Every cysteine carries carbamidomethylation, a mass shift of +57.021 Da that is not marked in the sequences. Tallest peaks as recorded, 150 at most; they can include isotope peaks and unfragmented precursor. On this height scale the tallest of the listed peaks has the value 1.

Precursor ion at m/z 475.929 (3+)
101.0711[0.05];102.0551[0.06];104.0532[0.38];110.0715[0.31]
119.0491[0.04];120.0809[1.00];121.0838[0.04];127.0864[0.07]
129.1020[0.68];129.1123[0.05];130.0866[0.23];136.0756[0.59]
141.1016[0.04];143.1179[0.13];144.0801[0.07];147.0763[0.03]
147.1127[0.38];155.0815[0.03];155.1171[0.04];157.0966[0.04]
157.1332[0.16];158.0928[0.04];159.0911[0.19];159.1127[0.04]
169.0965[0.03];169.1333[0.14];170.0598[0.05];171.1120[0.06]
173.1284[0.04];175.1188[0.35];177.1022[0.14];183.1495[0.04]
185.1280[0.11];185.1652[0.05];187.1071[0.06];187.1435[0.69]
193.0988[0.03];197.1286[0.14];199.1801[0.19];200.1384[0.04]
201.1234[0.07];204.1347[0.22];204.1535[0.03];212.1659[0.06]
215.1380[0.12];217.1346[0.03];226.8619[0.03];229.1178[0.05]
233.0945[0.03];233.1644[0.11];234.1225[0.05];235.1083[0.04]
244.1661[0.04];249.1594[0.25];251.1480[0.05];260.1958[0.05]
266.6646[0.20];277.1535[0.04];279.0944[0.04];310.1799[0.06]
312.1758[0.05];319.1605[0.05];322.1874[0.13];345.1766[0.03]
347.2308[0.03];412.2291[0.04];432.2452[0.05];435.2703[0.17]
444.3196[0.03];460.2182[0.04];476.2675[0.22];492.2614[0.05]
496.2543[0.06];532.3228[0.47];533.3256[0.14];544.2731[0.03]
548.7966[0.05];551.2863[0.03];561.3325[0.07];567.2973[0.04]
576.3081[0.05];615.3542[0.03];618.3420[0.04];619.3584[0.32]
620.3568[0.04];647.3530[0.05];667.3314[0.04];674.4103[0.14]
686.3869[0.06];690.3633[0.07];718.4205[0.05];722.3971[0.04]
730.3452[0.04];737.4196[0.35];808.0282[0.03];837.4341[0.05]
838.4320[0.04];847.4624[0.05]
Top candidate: IKYDTSVSPIFR 0.99
Modified residues: none | Formula: C66H104N16O19 | Cleavages seen: 6 of 11 | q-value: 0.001 | Precursor neutral mass: 1424.765 Da
Assigned peaks: 120.0809 = immonium F, 136.0756 = immonium Y, 532.3228 = y4, 175.1188 = y1, 619.3584 = y5, 266.6646 = y4++, 435.2703 = y3, 533.3256 = y4 isotope, 322.1874 = y2, 496.2543 = b9++, 310.1799 = y5++, 129.1123 = immonium R, 718.4205 = y6, 121.0838 = immonium F isotope, 158.0928 = y1-NH3, 620.3568 = y5 isotope

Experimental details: Recorded for this sample: organism: human gut metagenome; material: feces; clinical group: healthy; extract: protein fraction from sequential DNA/RNA/protein extraction, in-gel tryptic digest. Protein digestion was performed with trypsin. Spectra were acquired on Q Exactive HF.